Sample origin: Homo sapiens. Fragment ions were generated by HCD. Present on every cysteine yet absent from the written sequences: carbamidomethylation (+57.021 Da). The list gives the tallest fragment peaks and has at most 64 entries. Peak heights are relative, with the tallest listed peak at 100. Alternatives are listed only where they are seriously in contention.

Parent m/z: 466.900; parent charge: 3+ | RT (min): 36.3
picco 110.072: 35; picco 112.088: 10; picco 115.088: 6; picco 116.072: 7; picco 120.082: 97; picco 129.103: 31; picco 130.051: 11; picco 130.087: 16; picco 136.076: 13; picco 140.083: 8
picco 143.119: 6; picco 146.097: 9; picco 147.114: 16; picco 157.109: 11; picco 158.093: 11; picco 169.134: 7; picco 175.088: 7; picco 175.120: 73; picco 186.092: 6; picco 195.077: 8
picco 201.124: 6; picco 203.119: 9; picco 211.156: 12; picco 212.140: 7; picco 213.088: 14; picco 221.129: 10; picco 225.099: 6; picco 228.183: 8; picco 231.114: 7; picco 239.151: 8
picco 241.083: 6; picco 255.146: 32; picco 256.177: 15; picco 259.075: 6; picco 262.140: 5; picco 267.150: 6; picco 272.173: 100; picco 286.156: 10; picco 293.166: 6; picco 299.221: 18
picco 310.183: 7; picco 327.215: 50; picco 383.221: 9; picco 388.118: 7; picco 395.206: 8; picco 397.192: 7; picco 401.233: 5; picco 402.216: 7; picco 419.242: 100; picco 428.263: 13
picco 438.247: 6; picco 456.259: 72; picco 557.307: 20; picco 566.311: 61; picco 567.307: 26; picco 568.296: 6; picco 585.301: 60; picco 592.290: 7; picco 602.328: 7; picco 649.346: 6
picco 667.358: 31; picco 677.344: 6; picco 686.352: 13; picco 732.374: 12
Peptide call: RVAEEM(ox)TFFPR 99%
Modifications: oxidation on M6; Intensity explained: 67%; Bonds covered: 9 of 10; Measured neutral mass: 1397.678 Da; Residues the ladder does not order: R1-V2
Peak identities:
picco 110.072: 35 [?]; picco 112.088: 10 [immonium R-NH3]; picco 115.088: 6 [?]; picco 116.072: 7 [?]; picco 120.082: 97 [immonium F]; picco 129.103: 31 [?]; picco 130.051: 11 [?]; picco 130.087: 16 [?]; picco 136.076: 13 [?]; picco 140.083: 8 [?]
picco 143.119: 6 [?]; picco 146.097: 9 [?]; picco 147.114: 16 [?]; picco 157.109: 11 [y1-H2O+]; picco 158.093: 11 [y1-NH3+]; picco 169.134: 7 [?]; picco 175.088: 7 [?]; picco 175.120: 73 [y1+]; picco 186.092: 6 [?]; picco 195.077: 8 [?]
picco 201.124: 6 [?]; picco 203.119: 9 [?]; picco 211.156: 12 [?]; picco 212.140: 7 [?]; picco 213.088: 14 [?]; picco 221.129: 10 [?]; picco 225.099: 6 [?]; picco 228.183: 8 [a2+]; picco 231.114: 7 [?]; picco 239.151: 8 [b2-NH3+]
picco 241.083: 6 [?]; picco 255.146: 32 [y2-NH3+]; picco 256.177: 15 [b2+]; picco 259.075: 6 [?]; picco 262.140: 5 [?]; picco 267.150: 6 [?]; picco 272.173: 100 [y2+]; picco 286.156: 10 [?]; picco 293.166: 6 [?]; picco 299.221: 18 [a3+]
picco 310.183: 7 [?]; picco 327.215: 50 [b3+]; picco 383.221: 9 [?]; picco 388.118: 7 [?]; picco 395.206: 8 [?]; picco 397.192: 7 [?]; picco 401.233: 5 [y3-H2O+]; picco 402.216: 7 [y3-NH3+]; picco 419.242: 100 [y3+]; picco 428.263: 13 [a4+]
picco 438.247: 6 [b4-H2O+]; picco 456.259: 72 [b4+]; picco 557.307: 20 [a5+]; picco 566.311: 61 [y4+]; picco 567.307: 26 [?]; picco 568.296: 6 [?]; picco 585.301: 60 [b5+]; picco 592.290: 7 [?]; picco 602.328: 7 [?]; picco 649.346: 6 [y5-H2O+]
picco 667.358: 31 [y5+]; picco 677.344: 6 [?]; picco 686.352: 13 [?]; picco 732.374: 12 [?]